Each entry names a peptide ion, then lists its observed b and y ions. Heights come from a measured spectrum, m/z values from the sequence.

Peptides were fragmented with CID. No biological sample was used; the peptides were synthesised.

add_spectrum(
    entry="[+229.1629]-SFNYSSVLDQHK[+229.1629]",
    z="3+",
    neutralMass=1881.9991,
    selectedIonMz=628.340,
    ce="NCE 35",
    moz=[188.64,257.17,317.20,321.20,376.28,378.71,435.26,464.27,484.79,513.33,528.31,571.82,578.31,641.39,653.35,710.38,741.38,754.37,756.42,783.91,828.41,869.50,915.44,968.57,1014.51,1055.60,1127.59,1242.62,1370.68],
    abundance=[10,230,20,70,999,170,230,20,70,829,60,50,280,160,10,30,200,350,500,20,160,210,280,20,370,10,130,290,120],
    assignment=["y1++","y2++","b1","y3++","y1","y4++","y5++","b2","y6++","y2","y7++","y8++","b3","y3","y9++","y10++","b4","b11++","y4","y11++","b5","y5","b6","y6","b7","y7","b8","b9","b10"]
)

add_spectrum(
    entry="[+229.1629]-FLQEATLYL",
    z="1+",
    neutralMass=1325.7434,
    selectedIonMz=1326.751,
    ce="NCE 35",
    moz=[377.24,490.32,618.38,747.42,818.46,919.51,1032.59,1195.66],
    abundance=[10,50,110,250,300,539,839,999],
    assignment=["b1","b2","b3","b4","b5","b6","b7","b8"]
)

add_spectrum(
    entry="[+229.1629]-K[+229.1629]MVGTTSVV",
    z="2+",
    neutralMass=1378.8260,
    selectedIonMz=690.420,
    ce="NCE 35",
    moz=[437.78,488.31,538.83,582.35,587.43,631.88,718.47,817.54,874.56,975.61,1076.65,1163.69],
    abundance=[40,120,300,999,50,749,40,60,20,30,20,30],
    assignment=["b4++","b5++","b6++","b7++","b1","b8++","b2","b3","b4","b5","b6","b7"]
)

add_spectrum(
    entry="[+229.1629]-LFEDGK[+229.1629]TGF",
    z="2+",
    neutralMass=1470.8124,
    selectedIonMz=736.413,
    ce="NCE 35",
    moz=[341.21,343.25,369.72,427.23,490.32,491.76,565.29,574.84,619.37,625.36,653.87,681.41,738.43,791.41,853.46,982.50,1129.57,1148.67],
    abundance=[21,704,11,32,431,84,63,442,904,421,999,158,137,74,579,379,915,42],
    assignment=["y4++","b1","y5++","y6++","b2","y7++","y8++","b6++","b3","b7++","b8++","y4","y5","b5","y6","y7","y8","b6"]
)

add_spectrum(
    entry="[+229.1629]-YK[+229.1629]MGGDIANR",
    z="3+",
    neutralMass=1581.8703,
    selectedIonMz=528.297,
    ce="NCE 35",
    moz=[175.12,360.20,375.75,393.23,441.27,469.78,473.28,498.29,555.80,595.83,612.35,645.33,647.87,702.35,704.89,833.39,881.53],
    abundance=[30,10,70,30,50,30,360,20,999,80,110,20,190,30,190,20,10],
    assignment=["y1","y3","b2++","b1","b3++","b4++","y4","b5++","b6++","y9++","b7++","y6","b8++","y7","b9++","y8","b3"]
)

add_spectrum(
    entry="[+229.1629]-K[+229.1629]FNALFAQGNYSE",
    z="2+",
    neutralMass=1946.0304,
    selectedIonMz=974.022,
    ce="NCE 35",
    moz=[398.16,512.20,569.22,587.43,590.37,625.89,689.92,697.28,718.43,734.50,768.32,775.45,848.54,856.98,900.50,915.38,919.58,1028.47,1032.66,1179.73,1213.55,1250.77,1360.62,1378.82,1435.85,1549.89],
    abundance=[20,20,30,110,260,230,529,80,210,70,110,999,230,969,819,110,200,20,370,420,10,300,20,150,40,20],
    assignment=["y3","y4","y5","b1","b6++","b7++","b8++","y6","b9++","b2","y7","b10++","b3","b11++","b12++","y8","b4","y9","b5","b6","y11","b7","y12","b8","b9","b10"]
)

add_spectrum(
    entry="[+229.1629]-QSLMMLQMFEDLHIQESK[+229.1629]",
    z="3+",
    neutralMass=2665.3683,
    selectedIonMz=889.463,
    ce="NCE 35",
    moz=[358.23,376.28,417.25,445.26,463.31,485.78,542.32,558.34,592.35,599.84,664.36,689.39,720.41,737.89,803.41,820.43,833.49,867.44,917.45,923.98,933.51,970.55,973.99,989.50,1038.02,1055.02,1061.57,1083.64,1102.54,1111.56,1146.06,1155.08,1192.61,1198.66,1327.71,1339.68,1468.72,1474.77,1583.75,1605.81,1696.83],
    abundance=[50,330,20,80,290,220,150,90,300,70,100,280,979,100,210,490,999,360,939,100,260,360,579,70,340,60,340,110,360,80,110,100,150,110,80,70,90,40,280,20,220],
    assignment=["b1","y1","y5++","b2","y2","y6++","y7++","b3","y3","y8++","y9++","b4","y4","y10++","y11++","b5","y5","y12++","b13++","y13++","b6","y6","b14++","y14++","b15++","y15++","b7","y7","b16++","y16++","b17++","y17++","b8","y8","y9","b9","b10","y10","b11","y11","b12"]
)